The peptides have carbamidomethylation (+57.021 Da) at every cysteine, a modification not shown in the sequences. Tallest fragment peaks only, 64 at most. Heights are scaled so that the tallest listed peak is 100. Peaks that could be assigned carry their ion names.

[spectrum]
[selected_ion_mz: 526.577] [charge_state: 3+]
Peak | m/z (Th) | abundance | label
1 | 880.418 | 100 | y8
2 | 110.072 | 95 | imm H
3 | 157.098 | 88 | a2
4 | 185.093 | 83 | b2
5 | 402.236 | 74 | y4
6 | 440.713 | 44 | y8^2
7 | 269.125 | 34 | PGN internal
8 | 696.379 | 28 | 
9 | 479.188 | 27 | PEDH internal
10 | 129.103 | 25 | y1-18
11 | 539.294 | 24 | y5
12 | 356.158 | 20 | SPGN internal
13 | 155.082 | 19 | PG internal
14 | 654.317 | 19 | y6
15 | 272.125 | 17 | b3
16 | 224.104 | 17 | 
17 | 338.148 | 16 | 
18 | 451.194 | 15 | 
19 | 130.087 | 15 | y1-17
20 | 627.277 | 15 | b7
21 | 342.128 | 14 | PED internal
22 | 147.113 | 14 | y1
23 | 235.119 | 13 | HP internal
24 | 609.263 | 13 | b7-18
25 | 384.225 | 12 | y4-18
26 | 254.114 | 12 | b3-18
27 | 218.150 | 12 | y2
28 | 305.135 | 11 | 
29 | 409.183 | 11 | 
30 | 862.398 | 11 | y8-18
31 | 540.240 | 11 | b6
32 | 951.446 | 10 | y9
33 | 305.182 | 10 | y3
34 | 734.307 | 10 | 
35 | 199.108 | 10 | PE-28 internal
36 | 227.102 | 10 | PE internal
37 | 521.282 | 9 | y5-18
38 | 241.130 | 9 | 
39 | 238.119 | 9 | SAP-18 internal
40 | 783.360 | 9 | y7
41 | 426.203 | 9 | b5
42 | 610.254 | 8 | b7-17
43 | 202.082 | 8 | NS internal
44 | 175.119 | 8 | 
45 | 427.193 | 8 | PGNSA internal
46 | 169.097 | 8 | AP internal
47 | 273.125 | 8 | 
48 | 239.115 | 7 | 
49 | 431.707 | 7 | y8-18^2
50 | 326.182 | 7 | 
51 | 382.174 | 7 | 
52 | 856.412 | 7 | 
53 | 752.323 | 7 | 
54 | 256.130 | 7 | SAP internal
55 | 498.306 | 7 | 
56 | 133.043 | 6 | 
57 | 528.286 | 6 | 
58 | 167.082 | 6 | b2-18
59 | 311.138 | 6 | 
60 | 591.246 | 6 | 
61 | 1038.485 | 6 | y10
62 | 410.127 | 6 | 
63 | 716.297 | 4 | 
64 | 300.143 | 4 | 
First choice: SPSPGNSAPEDHPSAK - 98%
Mods: none | Molecular formula: C65H100N20O26 | Matched intensity: 81% | Bond coverage: 13 of 15 | Residues the ladder does not order: S1-P2, P4-G5

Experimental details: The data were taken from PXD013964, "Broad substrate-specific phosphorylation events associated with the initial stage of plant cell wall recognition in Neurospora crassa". The biological material was derived from Neurospora crassa. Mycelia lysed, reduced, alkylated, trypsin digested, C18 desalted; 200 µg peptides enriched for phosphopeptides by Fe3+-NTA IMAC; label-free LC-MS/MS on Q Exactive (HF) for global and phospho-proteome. Proteins were subjected to digestion with trypsin.